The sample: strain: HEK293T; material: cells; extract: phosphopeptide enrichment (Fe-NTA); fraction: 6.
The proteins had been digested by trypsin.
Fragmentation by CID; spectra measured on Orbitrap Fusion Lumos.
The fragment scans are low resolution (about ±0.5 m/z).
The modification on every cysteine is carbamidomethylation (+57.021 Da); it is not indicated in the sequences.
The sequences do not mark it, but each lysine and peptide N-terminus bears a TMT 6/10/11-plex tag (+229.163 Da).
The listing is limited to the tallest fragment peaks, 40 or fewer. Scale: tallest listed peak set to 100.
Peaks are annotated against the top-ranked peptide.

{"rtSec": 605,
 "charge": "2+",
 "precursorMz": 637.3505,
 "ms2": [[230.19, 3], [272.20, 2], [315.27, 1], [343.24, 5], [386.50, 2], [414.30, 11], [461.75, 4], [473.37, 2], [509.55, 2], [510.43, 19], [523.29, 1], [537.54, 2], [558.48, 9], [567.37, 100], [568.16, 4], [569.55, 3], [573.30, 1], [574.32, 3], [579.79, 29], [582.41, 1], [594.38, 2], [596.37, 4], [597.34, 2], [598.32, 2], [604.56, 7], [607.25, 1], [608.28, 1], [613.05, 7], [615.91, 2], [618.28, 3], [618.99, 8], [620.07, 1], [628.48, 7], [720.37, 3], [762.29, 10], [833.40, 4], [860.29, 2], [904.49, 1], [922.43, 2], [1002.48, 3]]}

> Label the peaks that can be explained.
y2+ 272.20, y5+ 596.37, y7+ 860.29, b1+ 343.24, b2+ 414.30, b7+ 1002.48, y7-H3PO4+ 762.29, y8-H3PO4+ 833.40, b7-H3PO4+ 904.49, a1+ 315.27, prec-H2O++ 628.48, y5+ M+1 597.34

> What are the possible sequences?
LAPS[+79.9663]PARPR
Reliability: near certain